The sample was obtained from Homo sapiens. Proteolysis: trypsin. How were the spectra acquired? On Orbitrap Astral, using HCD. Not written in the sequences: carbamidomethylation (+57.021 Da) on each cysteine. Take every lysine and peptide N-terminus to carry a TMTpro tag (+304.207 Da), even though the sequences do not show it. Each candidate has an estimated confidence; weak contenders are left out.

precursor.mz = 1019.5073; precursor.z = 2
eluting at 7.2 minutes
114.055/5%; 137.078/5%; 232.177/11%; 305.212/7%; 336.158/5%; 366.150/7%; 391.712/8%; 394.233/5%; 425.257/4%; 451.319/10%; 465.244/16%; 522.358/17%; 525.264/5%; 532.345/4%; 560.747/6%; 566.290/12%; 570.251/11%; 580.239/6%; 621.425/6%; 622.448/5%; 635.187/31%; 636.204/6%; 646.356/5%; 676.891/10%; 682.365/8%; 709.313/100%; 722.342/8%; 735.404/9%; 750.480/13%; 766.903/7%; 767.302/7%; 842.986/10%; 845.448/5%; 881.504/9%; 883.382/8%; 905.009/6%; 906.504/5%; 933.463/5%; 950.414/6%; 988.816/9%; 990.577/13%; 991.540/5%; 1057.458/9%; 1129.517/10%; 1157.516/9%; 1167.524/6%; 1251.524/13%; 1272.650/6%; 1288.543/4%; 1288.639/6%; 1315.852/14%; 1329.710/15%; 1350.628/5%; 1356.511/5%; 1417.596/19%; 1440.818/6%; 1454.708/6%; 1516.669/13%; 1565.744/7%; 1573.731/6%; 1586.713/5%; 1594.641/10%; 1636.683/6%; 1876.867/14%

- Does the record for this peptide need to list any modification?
  Modifications to report: none.

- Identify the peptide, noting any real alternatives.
  CEDPTSYMEVAK
Conf.: 99%

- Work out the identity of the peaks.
  * 451.319 = y1
* 522.358 = y2
* 621.425 = y3
* 750.480 = y4
* 881.504 = y5
* 1329.710 = y9
* 465.244 = b1
* 709.313 = b3
* 1157.516 = b7
* 1288.543 = b8
* 1417.596 = b9
* 1516.669 = b10
* 566.290 = a2
* 1129.517 = a7
* 305.212 = cleaved tag

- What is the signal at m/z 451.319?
  Ion y1 is the peak at m/z 451.319: the last residue (K), charge 1+.